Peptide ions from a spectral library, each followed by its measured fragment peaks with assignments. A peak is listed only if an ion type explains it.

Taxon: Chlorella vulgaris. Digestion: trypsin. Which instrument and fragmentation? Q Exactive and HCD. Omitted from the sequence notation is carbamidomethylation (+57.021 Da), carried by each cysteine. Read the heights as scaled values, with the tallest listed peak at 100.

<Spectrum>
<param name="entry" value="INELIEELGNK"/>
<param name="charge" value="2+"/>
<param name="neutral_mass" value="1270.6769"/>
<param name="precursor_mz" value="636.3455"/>
<peak_mz>102.055 129.102 130.086 147.112 200.139 211.107 228.134 261.158 357.177 431.263 671.334 689.345 802.427 915.505 1044.555</peak_mz>
<abundance>35 94 28 47 100 19 80 17 51 30 14 26 33 70 37</abundance>
<assignment>"Imm-E" "y1-H2O" "y1-NH3" "y1" "a2" "b2-NH3" "b2" "y2" "b3" "y4" "y6-H2O" "y6" "y7" "y8" "y9"</assignment>
</Spectrum>
Match confidence: almost certain, 99%

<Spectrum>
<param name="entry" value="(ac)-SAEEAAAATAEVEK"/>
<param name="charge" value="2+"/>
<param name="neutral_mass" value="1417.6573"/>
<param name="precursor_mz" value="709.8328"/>
<peak_mz>102.055 129.102 130.086 147.113 173.092 183.076 201.087 241.081 258.143 259.093 276.157 302.136 312.119 330.129 375.223 441.163 459.172 504.264 530.209 575.304 601.241 676.351 747.389 818.425 889.461 960.496 1089.533</peak_mz>
<abundance>38 47 24 50 25 66 100 14 16 30 18 16 18 90 22 11 55 15 48 22 23 33 36 46 39 35 20</abundance>
<assignment>"a1" "y1-H2O" "y1-NH3" "y1" "a2" "b2-H2O" "b2" "int EE-H2O" "y2-H2O" "int EE" "y2" "a3" "b3-H2O" "b3" "y3" "b4-H2O" "b4" "y4" "b5" "y5" "b6" "y6" "y7" "y8" "y9" "y10" "y11"</assignment>
</Spectrum>
Match confidence: almost certain, 99%

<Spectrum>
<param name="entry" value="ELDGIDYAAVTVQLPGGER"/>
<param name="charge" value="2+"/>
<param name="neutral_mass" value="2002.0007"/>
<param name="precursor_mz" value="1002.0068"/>
<peak_mz>102.055 136.076 143.118 171.113 175.119 215.139 225.123 229.118 243.131 251.102 279.099 286.139 340.149 341.148 350.134 358.159 397.171 401.167 415.182 418.203 498.231 500.275 510.254 515.257 528.266 625.281 628.342 643.290 739.373 756.399 788.343 806.353 855.469 859.384 877.388 948.436 956.516 1055.584 1126.621 1197.659 1360.722 1475.750</peak_mz>
<abundance>6 10 9 5 19 17 21 5 6 6 7 22 18 7 10 6 24 19 20 7 19 15 12 99 7 15 30 9 8 40 9 5 29 7 5 6 100 57 82 61 31 63</abundance>
<assignment>"a1" "Imm-Y" "int GI-CO" "int GI" "y1" "a2" "b2-H2O" "int LD" "b2" "int DY-CO" "int DY" "int LDG" "b3-H2O" "int PGGE" "int DYA" "b3" "b4-H2O" "int DGID" "b4" "y4" "y5-NH3" "a5" "b5-H2O" "y5" "b5" "b6-H2O" "y6" "b6" "y7-NH3" "y7" "b7-H2O" "b7" "y8" "b8-H2O" "b8" "b9" "y9" "y10" "y11" "y12" "y13" "y14"</assignment>
</Spectrum>
Match confidence: almost certain, 99%

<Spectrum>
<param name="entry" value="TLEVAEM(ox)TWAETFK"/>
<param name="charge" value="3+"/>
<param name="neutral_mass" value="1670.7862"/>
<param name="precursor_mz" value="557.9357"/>
<peak_mz>102.055 120.081 129.102 130.086 147.113 159.092 187.144 215.139 294.181 302.133 395.227 595.311 781.385 882.432</peak_mz>
<abundance>16 45 26 10 17 17 100 27 9 10 7 20 8 7</abundance>
<assignment>"Imm-E" "Imm-F" "y1-H2O" "y1-NH3" "y1" "Imm-W" "a2" "b2" "y2" "int AET" "y3" "y5" "y6" "y7"</assignment>
</Spectrum>
Match confidence: almost certain, 99%